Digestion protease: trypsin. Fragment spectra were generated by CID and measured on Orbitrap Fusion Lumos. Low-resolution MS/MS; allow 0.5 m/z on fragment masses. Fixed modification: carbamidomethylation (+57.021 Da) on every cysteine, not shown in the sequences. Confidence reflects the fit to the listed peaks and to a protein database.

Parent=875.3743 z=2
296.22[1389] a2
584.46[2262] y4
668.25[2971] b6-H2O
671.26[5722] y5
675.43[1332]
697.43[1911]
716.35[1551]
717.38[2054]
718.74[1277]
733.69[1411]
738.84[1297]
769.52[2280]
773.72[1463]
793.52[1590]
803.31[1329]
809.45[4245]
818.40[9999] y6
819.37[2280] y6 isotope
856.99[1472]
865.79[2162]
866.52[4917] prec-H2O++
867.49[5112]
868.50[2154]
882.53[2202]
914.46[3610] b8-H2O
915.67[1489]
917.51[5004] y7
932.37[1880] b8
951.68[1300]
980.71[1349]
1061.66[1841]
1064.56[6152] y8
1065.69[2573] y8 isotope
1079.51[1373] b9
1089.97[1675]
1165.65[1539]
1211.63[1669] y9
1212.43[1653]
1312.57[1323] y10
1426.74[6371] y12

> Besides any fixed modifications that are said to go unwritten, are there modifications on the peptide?
No reportable modification.

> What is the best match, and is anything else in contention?
CYGGTFFVFSDYMR
Estimated probability: 0.99
Next best: none found

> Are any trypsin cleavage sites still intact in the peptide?
No.

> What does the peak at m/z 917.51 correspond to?
Peak m/z 917.51 -> y7: the last 7 residues (VFSDYMR), charge 1+.

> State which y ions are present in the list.
y4, y5, y6, y7, y8, y9, y10 and y12.